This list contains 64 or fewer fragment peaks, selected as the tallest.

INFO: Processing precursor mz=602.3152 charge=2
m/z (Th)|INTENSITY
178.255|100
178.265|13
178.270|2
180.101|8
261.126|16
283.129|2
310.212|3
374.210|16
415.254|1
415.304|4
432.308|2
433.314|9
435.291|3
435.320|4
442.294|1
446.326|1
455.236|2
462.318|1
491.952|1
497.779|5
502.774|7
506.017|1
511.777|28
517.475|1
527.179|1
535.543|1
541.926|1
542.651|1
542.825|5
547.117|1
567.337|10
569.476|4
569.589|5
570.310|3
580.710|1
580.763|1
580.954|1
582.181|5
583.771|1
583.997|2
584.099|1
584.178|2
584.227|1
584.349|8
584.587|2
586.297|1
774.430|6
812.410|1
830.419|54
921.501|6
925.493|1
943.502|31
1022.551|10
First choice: IM[Oxidation]LPFRFTY
Certainty: near certain
Monoisotopic mass: 1202.6158 Da
Cleavages seen: 6 of 8
Protein match: FAS-associated factor 2 (FAF2, Q96CS3)
Position in protein: 99-107
Order not shown by the fragments: I1-M2, P4-F5
Marked peaks: 830.419 = y6 | 943.502 = y7 | 511.777 = b8^2+ | 261.126 = b2 | 374.210 = b3 | 1022.551 = b8 | 502.774 = b8-H2O^2+ | 921.501 = b7 | 774.430 = b6 | 310.212 = b3-CH4SO | 283.129 = y2 | 812.410 = y6-H2O | 586.297 = y4 | 925.493 = y7-H2O

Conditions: Species sampled: Homo sapiens. Recorded for this sample: material: brain tumor tissue; clinical group: medulloblastoma; extract: HLA class I immunoprecipitation (W6/32). The peptides were measured without protease digestion. Precursors were fragmented using CID; instrument: Orbitrap Fusion Lumos.